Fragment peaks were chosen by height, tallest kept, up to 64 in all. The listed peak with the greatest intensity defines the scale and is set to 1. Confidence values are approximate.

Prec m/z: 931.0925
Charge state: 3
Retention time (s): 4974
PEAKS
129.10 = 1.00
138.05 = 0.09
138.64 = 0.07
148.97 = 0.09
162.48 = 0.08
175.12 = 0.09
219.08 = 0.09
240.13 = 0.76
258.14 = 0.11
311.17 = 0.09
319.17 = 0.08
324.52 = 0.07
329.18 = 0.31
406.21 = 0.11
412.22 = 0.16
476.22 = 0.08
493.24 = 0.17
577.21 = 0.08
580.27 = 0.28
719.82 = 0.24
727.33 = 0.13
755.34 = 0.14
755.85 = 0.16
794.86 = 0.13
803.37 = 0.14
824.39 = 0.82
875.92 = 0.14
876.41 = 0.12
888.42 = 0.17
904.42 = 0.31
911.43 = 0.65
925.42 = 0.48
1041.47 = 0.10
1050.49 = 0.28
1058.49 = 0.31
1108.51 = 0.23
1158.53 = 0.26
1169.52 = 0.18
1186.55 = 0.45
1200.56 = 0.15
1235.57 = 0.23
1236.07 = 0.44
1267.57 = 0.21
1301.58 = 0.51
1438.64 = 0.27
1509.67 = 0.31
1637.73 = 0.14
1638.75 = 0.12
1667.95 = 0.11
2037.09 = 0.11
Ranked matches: {"EKAM(ox)TDTFTLQAHDQFSPFSSSSGR": "99%"}
Modified residues: oxidation on M4 | Molecular formula: C119H179N33O43S | Explained intensity: 77% | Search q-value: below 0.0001 | Source protein: Methylcrotonoyl-CoA carboxylase subunit alpha, mitochondrial (MCCC1, Q96RQ3) | Protein's organism: Homo sapiens
Fragment ions:
175.12 y1+
319.17 y3+
406.21 y4+
493.24 y5+
580.27 y6+
727.33 y7+
824.39 y8+
911.43 y9+
1058.49 y10+
1186.55 y11+
1301.58 y12+
1438.64 y13+
719.82 y13++
1509.67 y14+
755.34 y14++
1637.73 y15+
875.92 y16++
1050.49 y19++
1158.53 y21++
1267.57 y23++
258.14 b2+
329.18 b3+
476.22 b4+
1041.47 b9+
803.37 b14++
1169.52 y11-NH3+
1235.57 y23-CH4SO++
240.13 b2-H2O+
311.17 b3-H2O+
412.22 b4-CH4SO+
876.41 b8-CH4SO+
794.86 b14-NH3++
925.42 prec-NH3+++
219.08 internal AM(ox)
755.85 y14++ 13C
1236.07 y23-CH4SO++ 13C

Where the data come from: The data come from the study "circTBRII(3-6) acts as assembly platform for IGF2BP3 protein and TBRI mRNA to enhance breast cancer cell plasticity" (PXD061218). The specimen is from Homo sapiens. The sample: strain: MDA-MB-231; material: cell lysate; extract: RNA pull-down with biotinylated antisense probe, on-bead tryptic digest. Proteins were cut into peptides with trypsin. Acquisition details: instrument Orbitrap Exploris 480, fragmentation HCD.